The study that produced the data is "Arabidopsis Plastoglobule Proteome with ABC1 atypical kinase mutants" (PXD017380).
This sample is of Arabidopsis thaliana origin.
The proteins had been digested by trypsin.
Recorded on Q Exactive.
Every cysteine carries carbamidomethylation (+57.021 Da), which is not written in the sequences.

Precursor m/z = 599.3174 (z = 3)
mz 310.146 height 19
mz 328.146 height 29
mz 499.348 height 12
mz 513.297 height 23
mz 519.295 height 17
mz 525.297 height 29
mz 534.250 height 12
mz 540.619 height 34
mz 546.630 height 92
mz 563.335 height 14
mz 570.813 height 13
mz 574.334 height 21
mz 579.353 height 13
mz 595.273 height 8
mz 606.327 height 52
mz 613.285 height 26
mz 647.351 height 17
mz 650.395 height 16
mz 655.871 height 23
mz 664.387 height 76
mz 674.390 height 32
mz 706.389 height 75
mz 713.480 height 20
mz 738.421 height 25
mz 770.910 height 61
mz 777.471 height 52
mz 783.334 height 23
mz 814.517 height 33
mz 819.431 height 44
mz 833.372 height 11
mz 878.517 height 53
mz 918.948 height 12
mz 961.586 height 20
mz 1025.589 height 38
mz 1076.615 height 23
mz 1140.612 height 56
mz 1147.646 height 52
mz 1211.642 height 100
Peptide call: ASPETVADFTLTM(+15.99)LKR 99%
Calculated mass: 1794.9186 Da
Mass error: +6.6 ppm
Share of listed intensity explained: 78%
Bonds covered: 11 of 15
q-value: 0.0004
Residues whose order the peaks leave open: A1-S2, M13-R16
Matched peaks: [(513.297, "y8²⁺"), (546.630, "y14³⁺"), (563.335, "y4"), (570.813, "y9²⁺"), (574.334, "y10-CH4SO²⁺"), (606.327, "y10²⁺"), (613.285, "internal-PETVAD"), (647.351, "y5-NH3"), (655.871, "y11²⁺"), (664.387, "y5"), (674.390, "y12-CH4SO²⁺"), (706.389, "y12²⁺"), (770.910, "y13²⁺"), (777.471, "y6"), (814.517, "y7-CH4SO"), (819.431, "y14²⁺"), (878.517, "y7"), (961.586, "y8-CH4SO"), (1025.589, "y8"), (1076.615, "y9-CH4SO"), (1140.612, "y9"), (1147.646, "y10-CH4SO"), (1211.642, "y10")]